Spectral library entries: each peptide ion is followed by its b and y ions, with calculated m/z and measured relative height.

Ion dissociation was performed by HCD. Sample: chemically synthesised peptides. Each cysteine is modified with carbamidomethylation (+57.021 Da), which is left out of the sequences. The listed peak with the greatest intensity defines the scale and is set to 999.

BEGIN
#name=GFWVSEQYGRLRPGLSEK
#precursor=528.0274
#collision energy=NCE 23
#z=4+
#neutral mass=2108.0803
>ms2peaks
205.097  90 "b2+"
391.176  110 "b3+"
490.245  30 "b4+"
511.611  50 "y13+++"
528.320  200 "y9++"
540.622  629 "y14+++"
573.644  719 "y15+++"
635.671  999 "y16+++"
810.429  40 "y14++"
END

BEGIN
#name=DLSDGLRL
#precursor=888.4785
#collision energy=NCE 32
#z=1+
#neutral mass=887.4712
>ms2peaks
229.118  30 "b2+"
288.203  30 "y2+"
458.309  999 "y4+"
488.199  80 "b5+"
601.283  30 "b6+"
660.367  100 "y6+"
757.384  100 "b7+"
773.452  509 "y7+"
END

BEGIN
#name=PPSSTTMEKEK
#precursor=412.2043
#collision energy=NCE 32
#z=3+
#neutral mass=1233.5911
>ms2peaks
147.113  450 "y1+"
276.155  390 "y2+"
282.145  230 "b3+"
332.670  170 "y5++"
369.177  430 "b4+"
404.250  509 "y3+"
470.225  589 "b5+"
533.293  999 "y4+"
569.276  450 "y10++"
571.272  350 "b6+"
664.333  699 "y5+"
765.381  290 "y6+"
866.429  160 "y7+"
953.461  250 "y8+"
1040.493  360 "y9+"
END

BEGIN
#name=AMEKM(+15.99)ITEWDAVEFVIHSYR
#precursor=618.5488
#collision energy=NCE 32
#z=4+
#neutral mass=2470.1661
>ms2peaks
175.119  140 "y1+"
203.085  280 "b2+"
281.640  140 "y4++"
304.133  20 "b5++"
332.127  70 "b3+"
338.182  230 "y2+"
387.716  100 "y6++"
411.198  190 "b7++"
425.214  490 "y3+"
460.222  100 "b4+"
461.251  360 "y7++"
475.720  50 "b8++"
507.921  20 "y12+++"
525.772  519 "y8++"
562.273  999 "y4+"
568.759  40 "b9++"
575.306  440 "y9++"
607.258  190 "b5+"
610.825  589 "y10++"
626.273  60 "b10++"
661.791  20 "b11++"
668.338  719 "y11++"
675.357  879 "y5+"
714.023  10 "y17+++"
720.342  290 "b6+"
761.378  300 "y12++"
774.426  559 "y6+"
821.390  160 "b7+"
825.899  110 "y13++"
876.423  70 "y14++"
921.494  599 "y7+"
950.432  310 "b8+"
1050.537  609 "y8+"
1149.605  130 "y9+"
1220.642  70 "y10+"
1335.669  60 "y11+"
END

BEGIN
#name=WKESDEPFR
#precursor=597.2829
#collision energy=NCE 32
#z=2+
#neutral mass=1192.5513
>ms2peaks
175.119  90 "y1+"
315.182  100 "b2+"
419.240  270 "y3+"
444.224  100 "b3+"
504.243  280 "y8++"
531.256  20 "b4+"
548.283  340 "y4+"
646.283  20 "b5+"
663.310  70 "y5+"
750.342  360 "y6+"
879.384  999 "y7+"
1007.479  130 "y8+"
END

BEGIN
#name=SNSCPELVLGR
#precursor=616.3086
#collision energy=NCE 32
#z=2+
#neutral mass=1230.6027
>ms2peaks
175.119  30 "y1+"
202.082  210 "b2+"
232.140  60 "y2+"
289.114  160 "b3+"
345.224  110 "y3+"
392.240  100 "y7++"
444.293  90 "y4+"
449.145  10 "b4+"
472.255  40 "y8++"
557.377  110 "y5+"
686.420  70 "y6+"
783.472  999 "y7+"
943.503  120 "y8+"
1030.535  180 "y9+"
END

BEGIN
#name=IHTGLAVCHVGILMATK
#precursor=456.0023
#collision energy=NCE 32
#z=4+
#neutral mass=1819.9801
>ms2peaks
147.113  500 "y1+"
225.623  60 "y4++"
248.160  659 "y2+"
251.150  879 "b2+"
282.165  80 "y5++"
297.174  10 "b6++"
319.198  739 "y3+"
346.708  20 "b7++"
352.198  190 "b3+"
409.219  380 "b4+"
410.223  80 "y11+++"
426.723  10 "b8++"
450.238  999 "y4+"
485.281  260 "y9++"
495.253  220 "b9++"
522.303  480 "b5+"
524.286  10 "y15+++"
544.787  110 "b10++"
563.322  310 "y5+"
565.296  519 "y10++"
573.298  729 "b11++"
593.341  320 "b6+"
614.831  160 "y11++"
629.840  280 "b12++"
650.349  130 "y12++"
676.406  40 "y6+"
686.382  40 "b13++"
692.409  70 "b7+"
733.428  390 "y7+"
832.496  240 "y8+"
852.440  90 "b8+"
969.555  90 "y9+"
989.499  20 "b9+"
1129.586  10 "y10+"
1145.588  10 "b11+"
END

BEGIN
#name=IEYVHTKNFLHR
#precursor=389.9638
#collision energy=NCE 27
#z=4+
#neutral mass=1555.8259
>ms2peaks
156.593  47 "y2++"
175.119  375 "y1+"
213.135  47 "y3++"
243.134  172 "b2+"
286.669  78 "y4++"
305.843  16 "y7+++"
312.178  765 "y2+"
343.690  94 "y5++"
351.530  515 "y8+++"
372.190  47 "b6++"
384.553  219 "y9+++"
406.197  16 "b3+"
407.738  78 "y6++"
425.262  484 "y3+"
438.907  437 "y10+++"
458.262  359 "y7++"
461.579  16 "b11+++"
481.921  203 "y11+++"
526.791  999 "y8++"
572.330  406 "y4+"
576.325  421 "y9++"
657.857  94 "y10++"
686.373  343 "y5+"
722.378  16 "y11++"
814.468  156 "y6+"
915.516  156 "y7+"
END

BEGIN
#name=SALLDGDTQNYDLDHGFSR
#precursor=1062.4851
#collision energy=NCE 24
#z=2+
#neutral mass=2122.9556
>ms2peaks
272.160  666 "b3+"
466.241  666 "y4+"
603.300  666 "y5+"
718.327  333 "y6+"
812.853  999 "y14++"
831.411  500 "y7+"
870.366  333 "y15++"
926.908  333 "y16++"
946.438  333 "y8+"
983.451  500 "y17++"
1109.501  166 "y9+"
1223.544  333 "y10+"
1452.650  333 "y12+"
1624.699  166 "y14+"
1739.726  333 "y15+"
END

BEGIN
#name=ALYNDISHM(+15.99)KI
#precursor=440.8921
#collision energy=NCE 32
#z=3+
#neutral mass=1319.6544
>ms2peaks
132.102  350 "y1+"
185.128  649 "b2+"
260.197  280 "y2+"
272.649  20 "y4++"
316.165  90 "y5++"
372.707  120 "y6++"
407.232  529 "y3+"
430.221  150 "y7++"
487.242  509 "y8++"
544.291  390 "y4+"
568.774  559 "y9++"
631.323  999 "y5+"
744.407  350 "y6+"
859.434  450 "y7+"
973.477  330 "y8+"
END

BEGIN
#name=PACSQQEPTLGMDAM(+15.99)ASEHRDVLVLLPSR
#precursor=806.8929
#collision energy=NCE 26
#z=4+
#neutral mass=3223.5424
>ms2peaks
169.097  158 "b2+"
175.119  158 "y1+"
329.128  105 "b3+"
359.204  105 "y3+"
472.288  158 "y4+"
544.218  105 "b5+"
585.372  158 "y5+"
652.893  158 "y11++"
672.277  210 "b6+"
684.440  105 "y6+"
686.015  158 "y18+++"
705.022  158 "y19+++"
717.415  105 "y12++"
742.717  158 "y20+++"
760.931  263 "y13++"
776.400  53 "y21+++"
796.449  263 "y14++"
801.320  736 "b7+"
808.751  631 "y22+++"
847.710  105 "b23+++"
869.967  158 "y15++"
905.486  263 "y16++"
918.428  158 "b25+++"
962.999  315 "y17++"
999.420  210 "b9+"
1019.491  105 "y27+++"
1028.519  263 "y18++"
1057.030  999 "y19++"
1112.504  105 "b10+"
1113.572  263 "y20++"
1212.622  263 "y22++"
END

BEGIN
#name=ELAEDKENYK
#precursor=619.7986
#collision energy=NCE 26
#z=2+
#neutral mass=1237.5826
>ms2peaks
147.113  238 "y1+"
243.134  333 "b2+"
310.176  143 "y2+"
314.171  143 "b3+"
424.219  95 "y3+"
463.217  95 "y7++"
498.735  856 "y8++"
553.262  143 "y4+"
555.277  428 "y9++"
681.357  238 "y5+"
796.384  380 "y6+"
815.378  48 "b7+"
925.426  428 "y7+"
929.421  95 "b8+"
996.463  999 "y8+"
1092.484  143 "b9+"
END

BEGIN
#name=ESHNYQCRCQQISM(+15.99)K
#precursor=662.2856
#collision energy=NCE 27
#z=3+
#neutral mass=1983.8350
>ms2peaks
381.180  91 "y3+"
613.776  182 "y9++"
677.805  182 "y10++"
746.296  272 "b11++"
759.337  545 "y11++"
802.838  272 "b12++"
816.358  999 "y12++"
884.887  182 "y13++"
END